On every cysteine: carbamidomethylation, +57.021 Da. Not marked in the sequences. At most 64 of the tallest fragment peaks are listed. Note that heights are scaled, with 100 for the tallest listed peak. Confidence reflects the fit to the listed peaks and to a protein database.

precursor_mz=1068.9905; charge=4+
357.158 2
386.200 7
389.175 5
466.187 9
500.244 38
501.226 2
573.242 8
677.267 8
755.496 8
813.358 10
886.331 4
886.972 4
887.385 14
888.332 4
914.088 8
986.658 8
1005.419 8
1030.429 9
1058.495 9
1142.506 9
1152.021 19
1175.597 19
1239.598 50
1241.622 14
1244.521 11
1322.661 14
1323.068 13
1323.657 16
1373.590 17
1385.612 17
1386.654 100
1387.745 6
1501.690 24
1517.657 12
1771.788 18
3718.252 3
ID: SLGQNPSESELQDMINEVDADNNGTIDFPEFLTM[Oxidation]MARK - 35%; or SLGQNPSESELQDMINEVDADNNGTIDFPEFLTMM[Oxidation]ARK - 25%; or another sequence or form - 40%
Localization is not certain.
Neutral mass: 4271.933 Da
What each peak is (top candidate): 386.200 = b4, 500.244 = b5, 813.358 = b8, 1058.495 = y18^2+, 1142.506 = y20-H2O^2+, 1239.598 = y10, 1385.612 = b13, 1386.654 = y11, 1501.690 = y12

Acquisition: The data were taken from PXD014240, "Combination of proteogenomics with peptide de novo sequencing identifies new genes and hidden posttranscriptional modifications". Organism: Sordaria macrospora. Recorded for this sample: strain: R19027 (wild type); genotype: wild type; genome: PRJNA391581; material: mycelium; time: 7 days; medium: BMM liquid medium; method: trypsin digestion, pH 8. The enzyme used for digestion was trypsin.